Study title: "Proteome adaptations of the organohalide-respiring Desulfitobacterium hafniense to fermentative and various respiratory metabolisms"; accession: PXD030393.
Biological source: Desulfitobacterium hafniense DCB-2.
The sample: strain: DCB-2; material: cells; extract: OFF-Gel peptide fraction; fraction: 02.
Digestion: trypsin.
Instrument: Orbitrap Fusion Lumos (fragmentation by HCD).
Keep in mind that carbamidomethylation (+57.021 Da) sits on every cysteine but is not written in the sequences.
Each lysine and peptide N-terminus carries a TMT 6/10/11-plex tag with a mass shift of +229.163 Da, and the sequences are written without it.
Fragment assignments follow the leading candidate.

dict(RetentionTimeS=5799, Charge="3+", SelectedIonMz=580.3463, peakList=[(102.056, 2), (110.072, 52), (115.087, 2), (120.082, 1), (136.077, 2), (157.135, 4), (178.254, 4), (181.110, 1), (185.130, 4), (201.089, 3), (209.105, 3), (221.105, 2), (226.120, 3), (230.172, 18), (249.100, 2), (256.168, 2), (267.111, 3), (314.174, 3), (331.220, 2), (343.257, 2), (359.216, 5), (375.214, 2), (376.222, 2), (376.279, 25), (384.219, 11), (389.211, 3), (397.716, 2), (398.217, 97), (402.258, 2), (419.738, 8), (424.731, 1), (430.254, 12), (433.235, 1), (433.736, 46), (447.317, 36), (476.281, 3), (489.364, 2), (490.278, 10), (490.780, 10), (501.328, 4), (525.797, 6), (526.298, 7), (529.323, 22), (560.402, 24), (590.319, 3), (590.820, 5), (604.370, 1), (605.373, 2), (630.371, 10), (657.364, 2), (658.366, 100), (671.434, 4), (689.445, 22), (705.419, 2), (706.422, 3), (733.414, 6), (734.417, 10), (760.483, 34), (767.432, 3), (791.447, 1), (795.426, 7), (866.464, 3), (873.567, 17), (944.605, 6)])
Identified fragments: 376.279 [y_1+], 447.317 [y_2+], 560.402 [y_3+], 689.445 [y_4+], 760.483 [y_5+], 873.567 [y_6+], 944.605 [y_7+], 359.216 [b_1+], 430.254 [b_2+], 529.323 [b_3+], 658.366 [b_4+], 795.426 [b_5+], 398.217 [b_5++], 866.464 [b_6+], 433.736 [b_6++], 490.278 [b_7++], 525.797 [b_8++], 590.319 [b_9++], 671.434 [y_4-H2O+], 389.211 [b_5-H2O++], 424.731 [b_6-H2O++], 331.220 [a_1+], 402.258 [a_2+], 501.328 [a_3+], 630.371 [a_4+], 767.432 [a_5+], 157.135 [internal-AL-CO], 181.110 [internal-HA-CO], 185.130 [internal-AL], 201.089 [internal-AE], 209.105 [internal-HA], 249.100 [internal-EH-H2O], 256.168 [internal-ALA], 267.111 [internal-EH], 314.174 [internal-LAE], 102.056 [immonium E], 110.072 [immonium H], 230.172 [tag ion], 490.780 [b_7++ 13C], 526.298 [b_8++ 13C], 590.820 [b_9++ 13C]
Suggested sequence: EAVEHALAELAK (prob. 99%)
PTMs: only the fixed ones; Chemical formula: C72[13C]8H133N17[15N]2O23; Error: +8.0 ppm; Cleavages seen: 11 of 11; Protein match: Transcriptional regulator, PucR family (Dhaf_1801, B8FQF7); Location: 397-408; Species: Desulfitobacterium hafniense; Precursor neutral mass: 1738.017 Da